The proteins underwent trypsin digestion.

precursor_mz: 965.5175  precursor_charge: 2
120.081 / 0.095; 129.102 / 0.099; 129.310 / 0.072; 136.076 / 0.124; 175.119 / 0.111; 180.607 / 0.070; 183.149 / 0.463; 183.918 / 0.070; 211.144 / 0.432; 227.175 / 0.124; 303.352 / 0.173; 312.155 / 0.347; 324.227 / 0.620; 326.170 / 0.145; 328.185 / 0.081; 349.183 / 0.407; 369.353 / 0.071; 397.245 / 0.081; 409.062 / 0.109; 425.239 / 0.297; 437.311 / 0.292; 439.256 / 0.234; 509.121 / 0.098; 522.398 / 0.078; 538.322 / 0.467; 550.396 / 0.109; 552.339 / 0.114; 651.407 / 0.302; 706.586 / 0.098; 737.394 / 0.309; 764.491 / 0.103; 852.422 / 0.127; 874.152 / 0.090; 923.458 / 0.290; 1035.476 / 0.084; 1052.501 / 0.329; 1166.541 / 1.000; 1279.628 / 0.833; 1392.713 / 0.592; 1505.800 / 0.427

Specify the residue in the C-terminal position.
Arginine, symbol R.

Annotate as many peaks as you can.
175.119 (y1), 349.183 (y3), 737.394 (y6), 852.422 (y7), 923.458 (y8), 1052.501 (y9), 1166.541 (y10), 1279.628 (y11), 1392.713 (y12), 1505.800 (y13), 312.155 (b3), 425.239 (b4), 538.322 (b5), 651.407 (b6), 764.491 (b7), 1035.476 (y9-NH3), 397.245 (a4), 183.149 (PI-CO internal), 211.144 (PI internal), 227.175 (IL internal), 324.227 (PIL internal), 326.170 (DPI internal), 437.311 (PILL internal), 439.256 (DPIL internal), 550.396 (PILLL internal), 120.081 (Imm-F)

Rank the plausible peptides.
VDPILLLNEADQFLSSR
Match confidence: 99%
Alternative assignments: none in contention

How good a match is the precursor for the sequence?
m/z (calc) = 965.5176; error = -0.2 ppm.

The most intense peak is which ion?
The peak at m/z 1166.541 is assigned to y10, which represents the last 10 residues (NEADQFLSSR), charge 1+.